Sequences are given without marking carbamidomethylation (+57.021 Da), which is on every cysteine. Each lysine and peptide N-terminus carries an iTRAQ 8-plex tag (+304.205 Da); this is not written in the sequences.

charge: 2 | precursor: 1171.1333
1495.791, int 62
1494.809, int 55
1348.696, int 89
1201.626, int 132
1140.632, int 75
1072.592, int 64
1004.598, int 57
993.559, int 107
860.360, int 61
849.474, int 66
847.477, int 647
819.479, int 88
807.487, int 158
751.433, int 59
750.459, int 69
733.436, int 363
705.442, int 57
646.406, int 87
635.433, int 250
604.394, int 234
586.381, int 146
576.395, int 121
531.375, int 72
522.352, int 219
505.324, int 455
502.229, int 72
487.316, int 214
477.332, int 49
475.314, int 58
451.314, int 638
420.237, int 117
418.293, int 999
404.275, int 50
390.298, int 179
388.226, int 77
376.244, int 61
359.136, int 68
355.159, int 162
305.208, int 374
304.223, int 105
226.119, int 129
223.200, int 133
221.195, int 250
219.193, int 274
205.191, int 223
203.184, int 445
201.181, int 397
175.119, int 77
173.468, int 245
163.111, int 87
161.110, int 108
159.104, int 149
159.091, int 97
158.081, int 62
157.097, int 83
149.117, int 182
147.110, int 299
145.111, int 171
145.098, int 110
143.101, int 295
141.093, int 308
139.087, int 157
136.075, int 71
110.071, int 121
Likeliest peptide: LSVENPQEFWGDIAK, 99%
PTMs: only the fixed ones
Chemical formula: C93[13C]14H165N25[15N]2O31
Intensity explained: 51%
Cleavages seen: 13 of 14
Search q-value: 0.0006
Measured neutral mass: 2340.252 Da
Fragment assignments:
1495.791, int 62 "?"
1494.809, int 55 "?"
1348.696, int 89 "b9"
1201.626, int 132 "b8"
1140.632, int 75 "y7"
1072.592, int 64 "b7"
1004.598, int 57 "?"
993.559, int 107 "y6"
860.360, int 61 "?"
849.474, int 66 "?"
847.477, int 647 "b5"
819.479, int 88 "a5"
807.487, int 158 "y5"
751.433, int 59 "?"
750.459, int 69 "y4"
733.436, int 363 "b4"
705.442, int 57 "a4"
646.406, int 87 "?"
635.433, int 250 "y3"
604.394, int 234 "b3"
586.381, int 146 "b3-H2O"
576.395, int 121 "a3"
531.375, int 72 "?"
522.352, int 219 "y2"
505.324, int 455 "b2"
502.229, int 72 "internal PQEF"
487.316, int 214 "b2-H2O"
477.332, int 49 "a2"
475.314, int 58 "?"
451.314, int 638 "y1"
420.237, int 117 "?"
418.293, int 999 "b1"
404.275, int 50 "?"
390.298, int 179 "a1"
388.226, int 77 "?"
376.244, int 61 "?"
359.136, int 68 "internal WGD"
355.159, int 162 "internal PQE"
305.208, int 374 "?"
304.223, int 105 "?"
226.119, int 129 "internal PQ"
223.200, int 133 "?"
221.195, int 250 "?"
219.193, int 274 "?"
205.191, int 223 "?"
203.184, int 445 "?"
201.181, int 397 "?"
175.119, int 77 "?"
173.468, int 245 "?"
163.111, int 87 "?"
161.110, int 108 "?"
159.104, int 149 "?"
159.091, int 97 "immonium W"
158.081, int 62 "?"
157.097, int 83 "?"
149.117, int 182 "?"
147.110, int 299 "?"
145.111, int 171 "?"
145.098, int 110 "?"
143.101, int 295 "?"
141.093, int 308 "?"
139.087, int 157 "?"
136.075, int 71 "?"
110.071, int 121 "?"

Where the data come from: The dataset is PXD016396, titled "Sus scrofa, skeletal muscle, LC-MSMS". Species of origin: Sus scrofa domesticus. Sample conditions: run type: fraction series; strain: Duroc x Landrace x Large White crossbred; material: longissimus dorsi skeletal muscle; multiplexed diets: control (1.31% lysine), lysine deficiency (0.83% lysine), lysine rescue, pooled reference; fraction: 14. The digest was prepared with trypsin. Spectra were acquired by HCD fragmentation; the instrument was Orbitrap Fusion.